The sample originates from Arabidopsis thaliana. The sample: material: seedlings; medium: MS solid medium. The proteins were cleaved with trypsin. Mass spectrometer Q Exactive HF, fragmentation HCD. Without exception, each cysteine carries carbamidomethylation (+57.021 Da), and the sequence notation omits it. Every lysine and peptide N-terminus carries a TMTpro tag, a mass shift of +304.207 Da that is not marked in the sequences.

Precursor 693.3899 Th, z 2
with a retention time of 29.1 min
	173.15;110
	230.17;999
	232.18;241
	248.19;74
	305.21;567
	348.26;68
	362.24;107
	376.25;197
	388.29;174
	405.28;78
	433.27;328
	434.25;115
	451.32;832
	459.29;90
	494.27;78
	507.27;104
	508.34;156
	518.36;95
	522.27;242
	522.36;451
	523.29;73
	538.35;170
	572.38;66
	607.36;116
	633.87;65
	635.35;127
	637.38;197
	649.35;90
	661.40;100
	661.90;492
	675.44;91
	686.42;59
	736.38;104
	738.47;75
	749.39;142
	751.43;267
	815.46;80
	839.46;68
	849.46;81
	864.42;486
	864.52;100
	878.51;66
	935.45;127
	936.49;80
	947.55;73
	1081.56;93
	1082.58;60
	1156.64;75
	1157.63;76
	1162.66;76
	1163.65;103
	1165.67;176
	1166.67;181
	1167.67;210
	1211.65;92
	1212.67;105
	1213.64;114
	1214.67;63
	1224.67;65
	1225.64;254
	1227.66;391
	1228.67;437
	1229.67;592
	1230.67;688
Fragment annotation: 451.32 y1+ +K, 522.36 y2+ +A, 637.38 y3+ +D, 751.43 y4+ +N, 864.52 y5+ +I, 362.24 b1+ +G, 522.27 b2+ +C, 635.35 b3+ +I, 749.39 b4+ +N, 864.42 b5+ +D, 935.45 b6+ +A, 494.27 a2+, 607.36 a3+, 305.21 whole tag
Hits:
1. GCINDAK (firm)
Matched intensity: 31%
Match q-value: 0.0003
Stretches of unproven order: none